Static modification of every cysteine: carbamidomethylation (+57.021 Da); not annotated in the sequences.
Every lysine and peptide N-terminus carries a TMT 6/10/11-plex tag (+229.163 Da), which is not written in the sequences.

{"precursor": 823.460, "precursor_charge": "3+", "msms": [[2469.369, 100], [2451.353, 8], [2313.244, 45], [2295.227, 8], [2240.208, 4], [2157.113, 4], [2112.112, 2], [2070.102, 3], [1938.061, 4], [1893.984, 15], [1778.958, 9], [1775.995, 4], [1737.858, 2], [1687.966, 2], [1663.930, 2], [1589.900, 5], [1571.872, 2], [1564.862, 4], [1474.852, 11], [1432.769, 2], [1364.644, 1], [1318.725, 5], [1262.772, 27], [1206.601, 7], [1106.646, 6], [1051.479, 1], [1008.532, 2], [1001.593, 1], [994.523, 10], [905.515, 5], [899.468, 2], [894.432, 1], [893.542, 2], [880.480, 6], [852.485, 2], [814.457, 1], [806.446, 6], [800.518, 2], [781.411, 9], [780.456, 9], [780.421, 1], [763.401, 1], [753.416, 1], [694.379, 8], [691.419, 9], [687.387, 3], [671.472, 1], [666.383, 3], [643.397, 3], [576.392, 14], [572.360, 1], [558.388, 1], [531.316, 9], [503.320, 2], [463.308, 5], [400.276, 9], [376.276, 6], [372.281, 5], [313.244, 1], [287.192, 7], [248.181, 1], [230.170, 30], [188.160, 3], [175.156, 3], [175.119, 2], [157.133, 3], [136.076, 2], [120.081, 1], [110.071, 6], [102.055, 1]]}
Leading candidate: GLMYSVNPN(deam)KVDDLSK
Estimated confidence: 99%
Bond coverage: 14 of 15 | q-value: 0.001 | Protein match: Gastrokine-1 (GKN1, Q9NS71) | Protein positions: 118-133 | Neutral mass: 2467.358 Da | Order taken from the database: P8-N9
Assignments:
mz,ion
136.076,immonium Y
230.170,tag ion
287.192,b1+
372.281,a2+
376.276,y1+
400.276,b2+
463.308,y2+
503.320,a3+
531.316,b3+
572.360,int N(deam)KV
576.392,y3+
666.383,a4+
687.387,int N(deam)KVD
691.419,y4+
694.379,b4+
753.416,a5+
763.401,b5-H2O+
781.411,b5+
806.446,y5+
852.485,a6+
880.480,b6+
899.468,int PN(deam)KVDD
905.515,y6+
994.523,b7+
1206.601,b9+
1262.772,y7+
1474.852,y9+
1571.872,y10-NH3+
1687.966,y11+
1938.061,y13+

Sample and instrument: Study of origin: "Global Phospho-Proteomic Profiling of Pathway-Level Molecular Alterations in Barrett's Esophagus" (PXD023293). Material from Homo sapiens was analysed. Conditions of this sample: material: esophageal biopsy; multiplexed: Barrett's esophagus, paired adjacent normal and non-Barrett's control biopsies. The sample was digested using trypsin. Instrument used: Q Exactive HF-X. Fragment peaks have been charge-reduced to 1+ wherever their charge could be determined.